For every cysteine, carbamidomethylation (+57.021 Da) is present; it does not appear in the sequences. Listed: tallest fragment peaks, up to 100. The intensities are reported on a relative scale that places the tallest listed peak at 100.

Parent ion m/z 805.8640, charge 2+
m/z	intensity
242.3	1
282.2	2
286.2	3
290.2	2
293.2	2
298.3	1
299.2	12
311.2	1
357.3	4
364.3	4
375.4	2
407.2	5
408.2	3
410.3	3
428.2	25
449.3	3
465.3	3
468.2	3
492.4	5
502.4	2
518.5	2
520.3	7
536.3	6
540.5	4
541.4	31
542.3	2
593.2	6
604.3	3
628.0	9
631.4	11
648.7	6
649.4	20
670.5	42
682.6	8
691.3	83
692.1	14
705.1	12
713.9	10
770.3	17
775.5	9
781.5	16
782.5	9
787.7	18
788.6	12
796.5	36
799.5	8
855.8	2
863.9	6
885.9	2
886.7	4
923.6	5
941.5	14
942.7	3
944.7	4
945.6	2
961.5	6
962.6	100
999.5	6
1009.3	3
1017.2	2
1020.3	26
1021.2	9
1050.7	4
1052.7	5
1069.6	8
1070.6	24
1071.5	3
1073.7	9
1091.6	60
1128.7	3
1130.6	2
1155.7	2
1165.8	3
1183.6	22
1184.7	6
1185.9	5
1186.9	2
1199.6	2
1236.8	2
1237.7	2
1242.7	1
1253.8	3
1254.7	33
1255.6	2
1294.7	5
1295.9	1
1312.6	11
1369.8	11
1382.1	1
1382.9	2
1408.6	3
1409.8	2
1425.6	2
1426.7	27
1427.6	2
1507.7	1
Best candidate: ALGDYEYEEIENR(+10) - 0.99
PTMs: a heavy SILAC label on R13 | Calculated monoisotopic mass: 1609.7136 Da | Share of listed intensity explained: 62% | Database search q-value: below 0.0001 | Species: Staphylococcus aureus | Measured neutral mass: 1609.713 Da | Order taken from the database: A1-L2, N12-R13
Fragment matches: 242.3: b_3; 299.2: y_2; 357.3: b_4; 410.3: y_3-H2O; 428.2: y_3; 492.4: a_5; 502.4: b_5-H2O; 520.3: b_5; 541.4: y_4; 542.3: y_4 13C; 628.0: y_9++; 631.4: b_6-H2O; 649.4: b_6; 670.5: y_5; 705.1: y_11-H2O++; 713.9: y_11++; 781.5: y_6-H2O; 782.5: y_6-H2O 13C; 796.5: prec-H2O++; 799.5: y_6; 941.5: b_8; 942.7: b_8 13C; 962.6: y_7; 1070.6: b_9; 1071.5: b_9 13C; 1091.6: y_8; 1183.6: b_10; 1184.7: b_10 13C; 1254.7: y_9; 1255.6: y_9 13C; 1294.7: b_11-H2O; 1312.6: b_11; 1369.8: y_10; 1426.7: y_11 or b_12

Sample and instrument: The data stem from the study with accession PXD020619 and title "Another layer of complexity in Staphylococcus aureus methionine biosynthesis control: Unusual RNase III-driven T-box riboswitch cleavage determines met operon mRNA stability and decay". Source organism: Staphylococcus aureus subsp. aureus str. Newman. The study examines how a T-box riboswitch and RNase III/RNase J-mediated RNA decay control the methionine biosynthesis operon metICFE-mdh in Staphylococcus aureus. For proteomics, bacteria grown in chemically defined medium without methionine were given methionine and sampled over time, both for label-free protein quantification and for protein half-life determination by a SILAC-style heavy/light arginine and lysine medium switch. Recorded for this sample: strain: Newman; material: cells; medium: chemically defined medium without methionine; treatment: methionine addition after methionine deprivation; dose: 10 mM methionine. Digestion: trypsin. Fragment tolerance: 0.5 m/z.